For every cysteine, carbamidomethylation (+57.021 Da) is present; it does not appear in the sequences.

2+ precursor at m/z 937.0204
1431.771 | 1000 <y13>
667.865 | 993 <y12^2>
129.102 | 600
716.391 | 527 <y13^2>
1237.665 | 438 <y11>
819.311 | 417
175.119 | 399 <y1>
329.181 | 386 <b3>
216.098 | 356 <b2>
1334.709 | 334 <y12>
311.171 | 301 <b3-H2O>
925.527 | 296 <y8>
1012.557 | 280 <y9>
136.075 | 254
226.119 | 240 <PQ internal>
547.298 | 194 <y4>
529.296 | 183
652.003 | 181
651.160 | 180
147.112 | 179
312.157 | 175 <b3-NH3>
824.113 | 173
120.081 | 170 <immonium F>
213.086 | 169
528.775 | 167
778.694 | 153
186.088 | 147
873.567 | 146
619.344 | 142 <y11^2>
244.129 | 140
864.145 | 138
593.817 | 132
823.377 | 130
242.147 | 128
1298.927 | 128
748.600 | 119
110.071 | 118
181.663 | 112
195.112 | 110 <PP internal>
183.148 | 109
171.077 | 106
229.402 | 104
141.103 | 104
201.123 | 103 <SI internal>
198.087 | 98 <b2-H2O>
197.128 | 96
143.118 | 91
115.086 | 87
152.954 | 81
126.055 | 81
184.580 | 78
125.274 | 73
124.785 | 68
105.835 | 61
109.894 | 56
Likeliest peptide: QSILPPPQSPAPIPFQR [99%]
Mods: none
Formula: C87H137N23O23
Precursor error: +0.3 ppm
Backbone bonds with an ion: 9 of 16
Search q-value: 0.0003
Protein match: Epidermal growth factor receptor kinase substrate 8-like protein 2 (Eps8l2, Q99K30)
Organism: Mus musculus
Precursor neutral mass: 1872.026 Da

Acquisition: The sample was obtained from Mus musculus. The digesting enzyme was trypsin. Mass spectrometer Orbitrap Eclipse, fragmentation HCD.